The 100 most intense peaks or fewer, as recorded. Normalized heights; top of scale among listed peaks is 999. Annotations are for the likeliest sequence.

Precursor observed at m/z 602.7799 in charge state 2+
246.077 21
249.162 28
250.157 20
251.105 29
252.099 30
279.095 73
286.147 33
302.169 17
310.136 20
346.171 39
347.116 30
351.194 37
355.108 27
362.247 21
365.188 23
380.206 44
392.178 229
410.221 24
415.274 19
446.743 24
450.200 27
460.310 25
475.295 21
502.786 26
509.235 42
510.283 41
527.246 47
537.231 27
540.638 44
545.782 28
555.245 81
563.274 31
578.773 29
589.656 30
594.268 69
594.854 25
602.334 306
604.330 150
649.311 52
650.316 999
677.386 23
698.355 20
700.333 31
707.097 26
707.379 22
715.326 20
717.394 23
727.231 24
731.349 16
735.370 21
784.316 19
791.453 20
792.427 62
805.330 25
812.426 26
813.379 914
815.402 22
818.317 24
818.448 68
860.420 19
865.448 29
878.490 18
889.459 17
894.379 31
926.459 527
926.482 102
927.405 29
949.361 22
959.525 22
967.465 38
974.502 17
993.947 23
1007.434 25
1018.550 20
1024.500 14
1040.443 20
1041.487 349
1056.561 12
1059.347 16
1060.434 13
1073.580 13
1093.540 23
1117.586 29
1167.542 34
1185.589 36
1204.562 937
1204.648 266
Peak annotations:
251.105 → a2
279.095 → b2
392.178 → b3
527.246 → a4
537.231 → b4-H2O
555.245 → b4
594.268 → precursor-NH3++
650.316 → y5
813.379 → y6
926.459 → y7
927.405 → b7
1040.443 → b8-H2O
1041.487 → y8
Suggested sequence: YDLYGK[+72.0211]DMK
Probability correct: 0.75
Alternatives: YDLYGKDMK[+72.0211], 0.15
Neutral mass: 1203.545 Da

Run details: Sample organism: Mus musculus. Sample details: material: kidney. Protease for the digest: trypsin. Instrument | timsTOF Pro. These are deconvoluted peaks, so an ion of higher charge, the precursor included, can appear at its 1+ m/z.